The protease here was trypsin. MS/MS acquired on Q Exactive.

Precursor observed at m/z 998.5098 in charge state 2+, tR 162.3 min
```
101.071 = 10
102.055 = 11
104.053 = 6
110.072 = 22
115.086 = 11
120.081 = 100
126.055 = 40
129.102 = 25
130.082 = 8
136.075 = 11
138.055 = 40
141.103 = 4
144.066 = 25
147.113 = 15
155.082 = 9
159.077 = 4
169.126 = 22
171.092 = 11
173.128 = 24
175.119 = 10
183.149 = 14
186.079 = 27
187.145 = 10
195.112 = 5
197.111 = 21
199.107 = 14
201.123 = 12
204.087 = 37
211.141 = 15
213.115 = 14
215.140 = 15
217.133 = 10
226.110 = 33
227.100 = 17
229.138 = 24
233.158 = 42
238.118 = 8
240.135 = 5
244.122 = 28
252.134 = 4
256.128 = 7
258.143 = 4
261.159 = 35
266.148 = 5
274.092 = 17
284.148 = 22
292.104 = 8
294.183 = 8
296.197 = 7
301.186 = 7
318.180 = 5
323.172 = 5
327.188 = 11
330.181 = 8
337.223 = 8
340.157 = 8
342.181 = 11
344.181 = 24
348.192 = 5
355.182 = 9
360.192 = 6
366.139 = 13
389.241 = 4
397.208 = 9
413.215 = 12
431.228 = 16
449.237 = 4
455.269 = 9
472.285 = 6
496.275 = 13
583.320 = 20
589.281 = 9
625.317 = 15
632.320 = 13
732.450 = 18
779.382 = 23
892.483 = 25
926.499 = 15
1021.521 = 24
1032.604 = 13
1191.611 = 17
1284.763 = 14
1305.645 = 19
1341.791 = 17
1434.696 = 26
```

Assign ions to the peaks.
147.113 = y1+, 389.241 = y3+, 632.320 = y5+, 779.382 = y6+, 892.483 = y7+, 1021.521 = y8+, 1191.611 = y10+, 1305.645 = y11+, 1434.696 = y12+, 261.159 = b2+, 348.192 = b3+, 449.237 = b4+, 129.102 = y1-H2O+, 330.181 = b3-H2O+, 431.228 = b4-H2O+, 344.181 = TIE internal, 102.055 = immonium E, 120.081 = immonium F

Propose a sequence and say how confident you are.
FLSTIENGIEIFNEELK
Match probability: 0.90

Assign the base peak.
Identity of m/z 120.081: immonium F - the immonium ion of phenylalanine.

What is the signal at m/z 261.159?
m/z 261.159 represents b2+, namely the first 2 residues (FL), charge 1+.

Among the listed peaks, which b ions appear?
b2, b3 and b4.